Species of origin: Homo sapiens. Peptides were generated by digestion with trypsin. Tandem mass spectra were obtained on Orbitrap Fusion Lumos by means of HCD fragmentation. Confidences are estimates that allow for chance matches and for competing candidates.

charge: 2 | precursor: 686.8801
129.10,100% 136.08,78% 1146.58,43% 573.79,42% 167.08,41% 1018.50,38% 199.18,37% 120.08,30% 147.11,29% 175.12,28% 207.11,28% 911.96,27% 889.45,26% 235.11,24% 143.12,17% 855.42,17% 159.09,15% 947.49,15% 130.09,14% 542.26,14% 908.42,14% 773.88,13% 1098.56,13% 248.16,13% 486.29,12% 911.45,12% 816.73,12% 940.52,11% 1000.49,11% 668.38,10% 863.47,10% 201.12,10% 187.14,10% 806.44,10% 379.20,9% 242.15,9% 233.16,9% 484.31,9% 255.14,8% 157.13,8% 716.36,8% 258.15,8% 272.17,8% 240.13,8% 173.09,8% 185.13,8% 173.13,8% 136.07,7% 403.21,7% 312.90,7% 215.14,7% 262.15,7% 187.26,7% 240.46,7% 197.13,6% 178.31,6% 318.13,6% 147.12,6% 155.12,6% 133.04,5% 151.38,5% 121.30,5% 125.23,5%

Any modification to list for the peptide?
None to report.

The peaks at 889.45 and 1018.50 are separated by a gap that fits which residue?
The interval measures 129.05 and matches glutamate (E), residue mass 129.04.

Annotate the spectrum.
  120.08 imm F
  129.10 y(1)-18
  130.09 y(1)-17
  136.08 imm Y
  147.11 y(1)
  199.18 a(2)
  248.16 y(2)
  379.20 y(3)
  484.31 b(4)
  542.26 y(4)
  573.79 y(9)^2
  889.45 y(7)
  1000.49 y(8)-18
  1018.50 y(8)
  1146.58 y(9)

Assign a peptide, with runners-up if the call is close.
  LIKEFSIYMTK (confidence 99%)

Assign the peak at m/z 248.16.
m/z: 248.16 | Ion: y(2) | Description: the last 2 residues (TK), charge 1+

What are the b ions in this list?
b4.

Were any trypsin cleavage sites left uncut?
Count: 1. Location: after K3.